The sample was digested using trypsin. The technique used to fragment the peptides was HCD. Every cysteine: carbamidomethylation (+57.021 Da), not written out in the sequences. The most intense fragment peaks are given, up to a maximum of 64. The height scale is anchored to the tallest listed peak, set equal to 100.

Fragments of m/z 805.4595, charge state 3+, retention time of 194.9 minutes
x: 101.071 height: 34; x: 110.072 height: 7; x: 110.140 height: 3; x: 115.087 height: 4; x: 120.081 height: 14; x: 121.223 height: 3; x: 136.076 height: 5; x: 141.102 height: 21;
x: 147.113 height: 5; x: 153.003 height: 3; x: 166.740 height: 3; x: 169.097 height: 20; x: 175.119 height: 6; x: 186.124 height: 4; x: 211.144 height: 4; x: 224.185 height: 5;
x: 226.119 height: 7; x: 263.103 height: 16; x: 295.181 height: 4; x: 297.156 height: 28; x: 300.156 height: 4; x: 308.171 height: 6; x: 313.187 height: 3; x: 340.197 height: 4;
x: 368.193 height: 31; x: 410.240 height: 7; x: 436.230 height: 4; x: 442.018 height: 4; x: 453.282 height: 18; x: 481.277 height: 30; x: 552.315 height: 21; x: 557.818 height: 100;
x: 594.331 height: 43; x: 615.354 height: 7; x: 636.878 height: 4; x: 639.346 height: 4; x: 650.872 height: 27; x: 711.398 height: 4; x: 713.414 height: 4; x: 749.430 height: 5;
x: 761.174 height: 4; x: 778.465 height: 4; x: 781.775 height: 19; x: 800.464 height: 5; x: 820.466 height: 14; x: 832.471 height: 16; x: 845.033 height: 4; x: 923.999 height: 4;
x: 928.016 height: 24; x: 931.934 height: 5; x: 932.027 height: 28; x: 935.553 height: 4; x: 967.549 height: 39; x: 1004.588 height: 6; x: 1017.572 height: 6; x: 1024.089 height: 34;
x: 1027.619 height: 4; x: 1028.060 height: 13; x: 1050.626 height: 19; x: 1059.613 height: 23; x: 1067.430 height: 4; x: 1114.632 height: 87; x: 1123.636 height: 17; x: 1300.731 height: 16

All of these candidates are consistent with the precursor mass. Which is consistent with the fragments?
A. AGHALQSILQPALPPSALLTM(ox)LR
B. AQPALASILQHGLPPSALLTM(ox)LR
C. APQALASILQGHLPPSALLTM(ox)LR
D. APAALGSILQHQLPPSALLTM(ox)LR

The answer is C. Matched b and y ions by option: 7 for A, 17 for B, 19 for C and 12 for D.

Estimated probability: 99%
Assigned peaks: 175.12: y1, 1017.57: y9, 1114.63: y10, 557.82: y10^2, 711.40: y13^2, 932.03: y17^2, 967.55: y18^2, 1024.09: y19^2, 1059.61: y20^2, 1123.64: y21^2, 749.43: y21^3, 781.78: y22^3, 169.10: b2, 297.16: b3, 368.19: b4, 481.28: b5, 552.32: b6, 639.35: b7, 594.33: b12^2, 1300.73: b13, 650.87: b13^2, 1050.63: y10-CH4SO, 935.55: y18-CH4SO^2, 141.10: a2, 340.20: a4, 453.28: a5, 211.14: internal LP, 226.12: internal PQ, 308.17: internal GHL, 313.19: internal QAL, 410.24: internal PQAL, 436.23: internal LQGH, 101.07: immonium Q, 110.07: immonium H